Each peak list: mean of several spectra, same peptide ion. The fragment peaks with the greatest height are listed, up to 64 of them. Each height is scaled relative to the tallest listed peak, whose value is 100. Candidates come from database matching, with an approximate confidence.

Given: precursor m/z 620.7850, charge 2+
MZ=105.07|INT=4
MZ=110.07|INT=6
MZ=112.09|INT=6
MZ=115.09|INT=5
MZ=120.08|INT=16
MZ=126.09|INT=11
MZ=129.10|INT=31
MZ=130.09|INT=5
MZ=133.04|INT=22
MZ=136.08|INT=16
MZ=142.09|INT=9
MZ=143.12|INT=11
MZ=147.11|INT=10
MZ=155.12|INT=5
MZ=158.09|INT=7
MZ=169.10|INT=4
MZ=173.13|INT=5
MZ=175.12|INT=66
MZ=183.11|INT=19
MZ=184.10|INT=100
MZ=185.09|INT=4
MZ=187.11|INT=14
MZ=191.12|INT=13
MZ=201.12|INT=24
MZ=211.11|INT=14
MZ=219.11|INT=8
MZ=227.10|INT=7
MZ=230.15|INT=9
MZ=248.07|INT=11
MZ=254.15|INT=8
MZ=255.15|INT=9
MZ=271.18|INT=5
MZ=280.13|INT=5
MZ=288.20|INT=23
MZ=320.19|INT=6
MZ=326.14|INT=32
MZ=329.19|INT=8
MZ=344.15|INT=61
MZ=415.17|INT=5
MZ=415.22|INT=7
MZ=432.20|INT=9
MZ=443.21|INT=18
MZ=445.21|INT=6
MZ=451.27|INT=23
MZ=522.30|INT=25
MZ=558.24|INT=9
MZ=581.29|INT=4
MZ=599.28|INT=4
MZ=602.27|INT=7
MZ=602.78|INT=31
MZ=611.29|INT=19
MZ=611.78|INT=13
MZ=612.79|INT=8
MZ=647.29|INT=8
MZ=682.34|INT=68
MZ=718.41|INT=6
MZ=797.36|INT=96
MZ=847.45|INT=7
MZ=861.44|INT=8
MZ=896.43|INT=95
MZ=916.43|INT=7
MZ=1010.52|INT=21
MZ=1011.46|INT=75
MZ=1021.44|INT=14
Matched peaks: 175.12 [y1], 288.20 [y2], 451.27 [y3], 522.30 [y4], 682.34 [y5], 797.36 [y6], 896.43 [y7], 1011.46 [y8], 158.09 [y1-NH3], 271.18 [y2-NH3], 611.78 [p-H2O²⁺], 112.09 [Imm-R-NH3], 133.04 [Imm-C(cam)], 136.08 [Imm-Y]
Proposed peptide: TQDVDC(+57.02)AYLR
Est. probability: 0.99
Alternatives: none
Share of listed intensity explained: 45%

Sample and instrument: The biological material was derived from Homo sapiens. For these spectra the fragmentation method was HCD.